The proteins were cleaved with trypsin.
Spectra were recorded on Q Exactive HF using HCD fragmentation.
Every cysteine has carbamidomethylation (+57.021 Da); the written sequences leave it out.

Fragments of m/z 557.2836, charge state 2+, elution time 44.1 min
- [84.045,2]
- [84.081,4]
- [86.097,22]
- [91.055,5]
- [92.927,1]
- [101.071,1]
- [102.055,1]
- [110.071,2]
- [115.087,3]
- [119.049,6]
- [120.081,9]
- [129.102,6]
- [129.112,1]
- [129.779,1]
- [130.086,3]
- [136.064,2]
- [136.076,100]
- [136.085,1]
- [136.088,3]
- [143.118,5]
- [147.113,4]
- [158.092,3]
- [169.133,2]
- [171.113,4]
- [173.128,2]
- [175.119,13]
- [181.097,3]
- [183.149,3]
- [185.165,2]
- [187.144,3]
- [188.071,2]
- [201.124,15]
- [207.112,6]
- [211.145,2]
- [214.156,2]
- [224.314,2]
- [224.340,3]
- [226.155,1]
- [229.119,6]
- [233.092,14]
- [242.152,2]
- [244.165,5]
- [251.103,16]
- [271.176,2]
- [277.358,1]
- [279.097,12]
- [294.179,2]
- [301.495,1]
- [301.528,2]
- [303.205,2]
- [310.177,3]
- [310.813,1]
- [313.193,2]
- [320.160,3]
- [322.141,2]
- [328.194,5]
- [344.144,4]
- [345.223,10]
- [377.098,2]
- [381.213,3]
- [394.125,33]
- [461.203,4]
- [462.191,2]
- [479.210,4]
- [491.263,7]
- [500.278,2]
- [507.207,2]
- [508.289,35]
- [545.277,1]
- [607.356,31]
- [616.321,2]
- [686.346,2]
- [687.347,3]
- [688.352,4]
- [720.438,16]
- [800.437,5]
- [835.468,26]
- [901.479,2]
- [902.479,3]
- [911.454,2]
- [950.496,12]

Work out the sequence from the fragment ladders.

With a charge of 2+, the precursor at m/z 557.2836 amounts to 1112.553 Da as a neutral molecule.

y series, read from the C-terminus, beginning at water plus a proton (19.018):
y1 175.119: +156.101 = R
y3 345.223: +170.104 = tentatively A + V, or G + L/I, order unknown
y4 508.289: +163.066 = Y
y5 607.356: +99.067 = V
y6 720.438: +113.082 = L/I
y7 835.468: +115.030 = D
y8 950.496: +115.028 = D
MH+ - last y ion: 163.06 = Y

The b-ion series, read from the N-terminus, with a start of 1.007 (one proton):
b2 279.097: +278.090 = tentatively D + Y, or F + M, or M + M(+15.99), order unknown
b3 394.125: +115.028 = D
b4 507.207: +113.082 = L/I

These steps get as far as YDDLVY[gap 170.104]R, leaving the gaps open. Read L as L or I.

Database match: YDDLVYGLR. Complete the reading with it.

170.104 = GL (calculated 170.106)
The whole peptide comes to 1112.550 Da, against 1112.553 measured.

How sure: very strong, 99%
Peak labels: 175.119 = y1 +R | 345.223 = y3 +GL | 508.289 = y4 +Y | 607.356 = y5 +V | 720.438 = y6 +L | 835.468 = y7 +D | 950.496 = y8 +D | 279.097 = b2 +YD | 394.125 = b3 +D | 507.207 = b4 +L | 158.092 = y1-NH3 | 271.176 = y2-NH3 | 328.194 = y3-NH3 | 491.263 = y4-NH3 | 251.103 = a2 | 479.210 = a4 | 143.118 = int GL-CO | 171.113 = int GL | 201.124 = int DL-CO | 229.119 = int DL | 320.160 = int VYG | 344.144 = int DDL | 86.097 = immonium L/I | 129.112 = immonium R | 136.076 = immonium Y